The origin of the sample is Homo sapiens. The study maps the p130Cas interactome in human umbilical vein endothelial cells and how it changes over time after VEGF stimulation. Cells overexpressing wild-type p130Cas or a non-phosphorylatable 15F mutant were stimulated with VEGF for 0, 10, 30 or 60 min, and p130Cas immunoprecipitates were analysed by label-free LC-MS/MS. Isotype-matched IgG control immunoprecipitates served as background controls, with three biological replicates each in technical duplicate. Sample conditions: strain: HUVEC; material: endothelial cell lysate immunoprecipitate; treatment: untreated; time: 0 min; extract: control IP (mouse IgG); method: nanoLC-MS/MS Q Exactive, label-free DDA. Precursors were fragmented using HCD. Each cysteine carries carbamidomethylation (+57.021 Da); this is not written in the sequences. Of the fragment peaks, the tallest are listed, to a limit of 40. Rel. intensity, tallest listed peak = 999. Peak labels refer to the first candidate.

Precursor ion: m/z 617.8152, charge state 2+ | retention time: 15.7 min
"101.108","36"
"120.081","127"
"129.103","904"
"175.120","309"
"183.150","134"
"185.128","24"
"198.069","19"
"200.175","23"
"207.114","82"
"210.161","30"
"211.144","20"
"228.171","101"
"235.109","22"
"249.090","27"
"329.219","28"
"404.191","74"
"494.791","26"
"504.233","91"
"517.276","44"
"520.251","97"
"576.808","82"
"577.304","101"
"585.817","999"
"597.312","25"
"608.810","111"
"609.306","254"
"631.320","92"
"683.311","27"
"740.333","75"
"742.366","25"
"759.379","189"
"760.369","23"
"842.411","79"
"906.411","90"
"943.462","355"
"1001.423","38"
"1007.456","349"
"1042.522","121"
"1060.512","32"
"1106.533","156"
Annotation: {"a1": 101.108, "y1": 175.120, "a2": 200.175, "b2-H2O": 210.161, "b2-NH3": 211.144, "b2": 228.171, "b3": 329.219, "y3": 404.191, "y8(2+)": 504.233, "y4": 517.276, "parent-CH4SO(2+)": 585.817, "parent-H2O(2+)": 608.810, "parent-NH3(2+)": 609.306, "y5": 631.320, "y6": 759.379, "y7-CH4SO": 842.411, "y7": 906.411, "y8-CH4SO": 943.462, "y8": 1007.456, "b9": 1060.512, "y9": 1106.533}
Top hit: KVTM(+15.99)QNLNDR
Estimated probability: 0.99
Modifications: oxidation on M4 | Chemical formula: C49H87N17O18S | Monoisotopic mass: 1233.6136 Da | Error: +1.8 ppm | Matched intensity: 64% | Bonds covered: 8 of 9 | Observed mass: 1233.616 Da